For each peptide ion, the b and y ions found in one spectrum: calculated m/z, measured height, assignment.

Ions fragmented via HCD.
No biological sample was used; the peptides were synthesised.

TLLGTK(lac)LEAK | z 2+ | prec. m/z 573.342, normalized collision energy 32
<pre>
(215.139 100) [b2]
(147.113 69) [y1]
(931.546 66) [y8]
(818.462 57) [y7]
(686.408 43) [b6]
(347.193 16) [y3]
(660.393 14) [y5]
(218.150 11) [y2]
(460.277 9) [y4]
(466.277 8) [y8++]
(761.440 6) [y6]
(400.250 6) [b7++]
(486.292 4) [b5]
(1044.630 3) [y9]
(500.290 3) [b9++]
(328.223 1) [b3]
(999.572 1) [b9]
(928.535 1) [b8]
</pre>

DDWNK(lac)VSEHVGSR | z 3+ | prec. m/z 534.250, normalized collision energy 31
<pre>
(771.374 100) [y7]
(319.172 77) [y3]
(418.241 73) [y4]
(870.443 62) [y8]
(535.783 62) [y9++]
(592.805 52) [y10++]
(175.119 52) [y1]
(386.191 52) [y7++]
(555.300 46) [y5]
(435.725 45) [y8++]
(278.154 42) [y5++]
(231.061 28) [b2]
(685.844 22) [y11++]
(684.342 14) [y6]
(417.140 12) [b3]
(731.299 10) [b5]
(262.151 8) [y2]
(342.675 7) [y6++]
(1070.559 6) [y9]
(1184.602 5) [y10]
(531.183 2) [b4]
(713.815 1) [b12++]
(917.400 1) [b7]
</pre>

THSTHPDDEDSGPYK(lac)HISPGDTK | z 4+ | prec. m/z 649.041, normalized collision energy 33
<pre>
(248.160 100) [y2]
(604.294 63) [y6]
(239.114 61) [b2]
(517.262 56) [y5]
(147.113 43) [y1]
(854.437 42) [y8]
(717.378 26) [y7]
(564.253 25) [b5]
(326.146 24) [b3]
(640.245 18) [b12++]
(427.722 17) [y8++]
(568.218 16) [b10++]
(1015.453 16) [y18++]
(1279.482 16) [b12]
(686.349 15) [y12++]
(729.865 13) [y13++]
(722.991 12) [y19+++]
(677.304 12) [y18+++]
(787.378 12) [y14++]
(388.670 12) [b7++]
(966.927 11) [y17++]
(770.303 11) [b14++]
(688.771 10) [b13++]
(1054.553 9) [y9]
(657.838 9) [y11++]
(446.183 9) [b8++]
(1539.598 9) [b14]
(510.704 9) [b9++]
(909.413 8) [y16++]
(527.780 7) [y9++]
(870.361 7) [b15++]
(785.684 7) [y21+++]
(363.187 7) [y3]
(626.263 7) [b16+++]
(609.312 7) [y10++]
(282.630 6) [b5++]
(611.734 6) [b11++]
(427.194 5) [b4]
(891.359 5) [b8]
(568.269 5) [y15+++]
(851.900 4) [y15++]
(221.107 3) [b6+++]
</pre>

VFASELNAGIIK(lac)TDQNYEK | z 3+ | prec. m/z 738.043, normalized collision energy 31
<pre>
(897.395 100) [y7]
(247.144 88) [b2]
(1210.595 75) [y9]
(1097.511 73) [y8]
(147.113 60) [y1]
(796.347 46) [y6]
(276.155 40) [y2]
(681.320 40) [y5]
(439.219 30) [y3]
(553.262 30) [y4]
(605.801 30) [y9++]
(647.340 24) [b6]
(832.420 20) [b8]
(1380.701 19) [y11]
(889.441 17) [b9]
(783.394 11) [y13++]
(1115.609 10) [b11]
(1002.525 9) [b10]
(534.256 9) [b5]
(405.213 7) [b4]
(1033.507 5) [b18++]
(887.455 5) [b16++]
(761.383 4) [b7]
(318.181 4) [b3]
(1323.679 3) [y10]
</pre>

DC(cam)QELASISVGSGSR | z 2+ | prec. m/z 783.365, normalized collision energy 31
<pre>
(920.480 100) [y10]
(849.442 91) [y9]
(649.326 89) [y7]
(463.226 52) [y5]
(1033.564 52) [y11]
(533.166 49) [b4]
(1162.606 41) [y12]
(762.410 34) [y8]
(276.065 31) [b2]
(404.123 29) [b3]
(646.250 20) [b5]
(175.119 19) [y1]
(1290.665 16) [y13]
(562.294 13) [y6]
(406.204 11) [y4]
(319.172 8) [y3]
(717.287 4) [b6]
(917.403 1) [b8]
</pre>

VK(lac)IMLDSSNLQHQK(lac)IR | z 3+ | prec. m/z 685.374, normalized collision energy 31
<pre>
(175.119 100) [y1]
(300.192 50) [b2]
(413.276 15) [b3]
(821.422 13) [y13++]
(753.437 13) [y5]
(755.902 13) [y12++]
(641.847 11) [y10++]
(877.965 10) [y14++]
(616.378 8) [y4]
(881.495 8) [y6]
(1282.686 6) [y10]
(772.427 5) [b6]
(488.319 4) [y3]
(1510.797 3) [y12]
(473.749 2) [b8++]
(288.203 2) [y2]
(994.579 2) [y7]
(883.959 2) [b14++]
(1060.534 1) [b9]
(430.233 1) [b7++]
(386.717 1) [b6++]
(329.204 1) [b5++]
(544.316 1) [b4]
</pre>

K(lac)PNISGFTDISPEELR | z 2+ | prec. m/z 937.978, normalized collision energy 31
<pre>
(412.219 100) [b3]
(175.119 88) [y1]
(298.176 78) [b2]
(525.303 65) [b4]
(1350.654 48) [y12]
(1263.622 45) [y11]
(837.920 41) [y15++]
(288.203 36) [y2]
(643.341 21) [y5]
(816.425 20) [b7]
(843.457 20) [y7]
(1059.532 19) [y9]
(730.373 17) [y6]
(958.484 16) [y8]
(1206.600 15) [y10]
(1463.738 14) [y13]
(612.335 14) [b5]
(1232.616 11) [b11]
(417.246 8) [y3]
(546.288 8) [y4]
(794.380 7) [b14++]
(669.357 7) [b6]
(732.372 5) [y13++]
(1577.781 4) [y14]
(603.804 3) [y10++]
(1674.833 3) [y15]
(729.859 2) [b13++]
(917.473 2) [b8]
</pre>

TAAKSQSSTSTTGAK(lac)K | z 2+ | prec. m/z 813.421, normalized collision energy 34
<pre>
(147.113 100) [y1]
(475.287 34) [y4]
(347.229 29) [y2]
(418.266 27) [y3]
(587.315 26) [b6]
(576.335 23) [y5]
(244.129 23) [b3]
(952.495 17) [y9]
(1254.617 15) [y12]
(173.092 14) [b2]
</pre>